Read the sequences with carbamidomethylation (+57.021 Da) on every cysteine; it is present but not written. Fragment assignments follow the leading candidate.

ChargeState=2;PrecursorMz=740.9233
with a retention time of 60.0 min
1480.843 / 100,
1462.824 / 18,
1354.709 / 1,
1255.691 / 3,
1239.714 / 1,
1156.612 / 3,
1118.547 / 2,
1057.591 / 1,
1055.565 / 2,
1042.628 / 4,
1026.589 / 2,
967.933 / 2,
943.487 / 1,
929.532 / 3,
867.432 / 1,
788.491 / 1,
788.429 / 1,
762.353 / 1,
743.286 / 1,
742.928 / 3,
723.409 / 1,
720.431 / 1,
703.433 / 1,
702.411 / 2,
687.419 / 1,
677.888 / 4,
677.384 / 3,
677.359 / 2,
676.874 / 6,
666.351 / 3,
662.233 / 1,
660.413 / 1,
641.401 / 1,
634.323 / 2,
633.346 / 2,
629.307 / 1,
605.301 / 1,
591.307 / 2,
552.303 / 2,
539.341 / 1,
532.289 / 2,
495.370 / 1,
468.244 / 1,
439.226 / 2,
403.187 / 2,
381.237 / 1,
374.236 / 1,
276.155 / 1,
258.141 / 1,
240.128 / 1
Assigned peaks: 258.141 -> y2-18, 276.155 -> y2, 439.226 -> y3, 552.303 -> y4, 666.351 -> y5, 676.874 -> y11^2, 702.411 -> b6, 929.532 -> b8, 1042.628 -> b9, 1055.565 -> y8, 1156.612 -> y9, 1255.691 -> y10, 1480.843 -> precursor
Possible identities:
* KPVTLYLNIYEK (prob. 0.99)
Modifications: none
Chemical formula: C71H113N15O19
Explained intensity: 65%
Bonds covered: 9 of 11
Order taken from the database: L5-Y6, E11-K12

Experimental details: Sample from Flavobacterium johnsoniae. Recorded for this sample: medium: CYE medium. Peptides were generated by digestion with trypsin. Instrument for these spectra: timsTOF Pro.